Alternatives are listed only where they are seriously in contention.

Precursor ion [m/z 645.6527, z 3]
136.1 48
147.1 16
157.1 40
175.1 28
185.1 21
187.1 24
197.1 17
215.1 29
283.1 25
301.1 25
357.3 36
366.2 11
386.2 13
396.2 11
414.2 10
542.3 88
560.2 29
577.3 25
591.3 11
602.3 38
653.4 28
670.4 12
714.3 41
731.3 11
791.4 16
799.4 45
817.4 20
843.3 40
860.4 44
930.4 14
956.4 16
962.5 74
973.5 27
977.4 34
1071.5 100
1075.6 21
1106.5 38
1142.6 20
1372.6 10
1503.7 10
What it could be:
* RRGTNGAFGLASADEEQR (confidence 85%)
Chemical formula: C78H127N29O29
Monoisotopic mass: 1933.9354 Da
Precursor error: +0.4 ppm
Residues whose order the peaks leave open: R1-A7, G9-E15, E16-Q17
Annotation:
175.1,y1
1075.6,y10
357.3,b7^2
860.4,b8
1503.7,b15
414.2,y3-18
843.3,b8-17
542.3,b11-18^2
157.1,y1-18 or b2^2
817.4,y7-17 or b16^2

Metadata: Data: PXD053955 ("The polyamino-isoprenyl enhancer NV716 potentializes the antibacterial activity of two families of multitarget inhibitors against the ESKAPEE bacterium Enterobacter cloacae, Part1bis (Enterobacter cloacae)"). The sample derives from Enterobacter cloacae. Cleaved with trypsin. Mass spectrometer used: Q Exactive Plus. Fragment tolerance: 0.5 m/z.